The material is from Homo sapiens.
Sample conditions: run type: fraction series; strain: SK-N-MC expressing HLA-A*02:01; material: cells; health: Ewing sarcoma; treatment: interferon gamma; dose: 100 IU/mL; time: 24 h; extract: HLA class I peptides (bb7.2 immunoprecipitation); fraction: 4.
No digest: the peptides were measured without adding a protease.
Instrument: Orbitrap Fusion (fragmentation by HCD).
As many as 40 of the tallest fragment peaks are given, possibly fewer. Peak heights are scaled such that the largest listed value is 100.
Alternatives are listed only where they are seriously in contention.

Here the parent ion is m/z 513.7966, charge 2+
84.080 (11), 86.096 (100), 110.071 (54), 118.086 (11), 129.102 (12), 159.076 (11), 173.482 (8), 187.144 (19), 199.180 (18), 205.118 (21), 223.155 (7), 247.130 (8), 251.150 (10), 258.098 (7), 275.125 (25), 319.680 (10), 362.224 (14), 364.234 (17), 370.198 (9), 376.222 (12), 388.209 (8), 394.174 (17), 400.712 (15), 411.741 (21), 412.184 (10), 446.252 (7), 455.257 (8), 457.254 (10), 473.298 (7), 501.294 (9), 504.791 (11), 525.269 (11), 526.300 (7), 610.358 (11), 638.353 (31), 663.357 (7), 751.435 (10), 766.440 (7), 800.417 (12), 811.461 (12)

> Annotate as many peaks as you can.
86.096 -> imm L/I; 110.071 -> imm H; 118.086 -> y1; 159.076 -> internal AS; 199.180 -> a2; 205.118 -> y2; 247.130 -> internal HH-28; 251.150 -> b4(2+); 275.125 -> internal HH; 319.680 -> b5(2+); 364.234 -> b3; 376.222 -> b6(2+); 388.209 -> internal LHH; 400.712 -> y7(2+); 411.741 -> b7(2+); 412.184 -> internal HHH; 446.252 -> b8-18(2+); 455.257 -> b8(2+); 457.254 -> y8(2+); 473.298 -> a4; 501.294 -> b4; 504.791 -> p-18(2+); 525.269 -> internal LHHH; 526.300 -> y5; 610.358 -> a5; 638.353 -> b5; 663.357 -> y6; 751.435 -> b6; 800.417 -> y7

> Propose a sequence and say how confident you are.
ILHHHIASV
Probability: 99%

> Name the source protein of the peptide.
Phosphatidylinositol-3,5-bisphosphate 3-phosphatase MTMR6 (MTMR6, Q9Y217), residues 48 to 56.

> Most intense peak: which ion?
Ion: imm L/I. m/z: 86.096. Corresponds to the immonium ion of leucine or isoleucine.

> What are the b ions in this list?
b3, b4, b5, b6, b7 and b8.

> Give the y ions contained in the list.
y1, y2, y5, y6, y7 and y8.